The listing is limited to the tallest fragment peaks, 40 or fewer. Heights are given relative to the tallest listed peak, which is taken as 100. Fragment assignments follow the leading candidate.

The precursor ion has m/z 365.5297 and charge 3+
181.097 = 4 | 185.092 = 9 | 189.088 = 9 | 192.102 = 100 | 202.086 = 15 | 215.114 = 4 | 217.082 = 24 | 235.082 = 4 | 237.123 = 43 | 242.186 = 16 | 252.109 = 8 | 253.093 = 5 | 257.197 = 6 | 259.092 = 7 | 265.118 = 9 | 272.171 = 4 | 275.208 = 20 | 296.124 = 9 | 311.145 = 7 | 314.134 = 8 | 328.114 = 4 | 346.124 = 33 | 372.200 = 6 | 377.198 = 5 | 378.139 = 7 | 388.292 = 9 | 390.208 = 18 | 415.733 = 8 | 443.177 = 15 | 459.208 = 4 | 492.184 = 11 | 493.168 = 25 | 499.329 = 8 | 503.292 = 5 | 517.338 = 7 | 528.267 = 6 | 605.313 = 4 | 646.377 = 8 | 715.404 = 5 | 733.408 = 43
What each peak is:
275.21 → y2 +KK
388.29 → y3 +L
517.34 → y4 +E
646.38 → y5 +E
733.41 → y6 +S
415.73 → y7^2+ +P
265.12 → b2 +YT
257.20 → y2-18
499.33 → y4-18
715.40 → y6-18
237.12 → a2
296.12 → PSE-18 internal
314.13 → PSE internal
328.11 → SEE-18 internal
346.12 → SEE internal
443.18 → PSEE internal
459.21 → SEEL internal
Peptide: YTPSEELKK (confident, 99%)
Formula: C49H79N11O17
Theoretical neutral mass: 1093.5655 Da
Precursor mass error: +1.6 ppm
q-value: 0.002
Species: Leishmania mexicana
Specificity: one end was not made by the enzyme

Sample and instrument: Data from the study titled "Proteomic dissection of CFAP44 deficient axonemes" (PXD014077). Material from Leishmania mexicana MHOM/GT/2001/U1103 was analysed. Recorded for this sample: strain: MHOM/GT/2001/U1103 Cas9 T7; material: flagellar skeletons (axonemes) of promastigotes; genotype: parental (Cas9 T7); extract: detergent- and salt-insoluble flagellar skeleton fraction. Protein cleavage by trypsin. Measured on Q Exactive (HCD).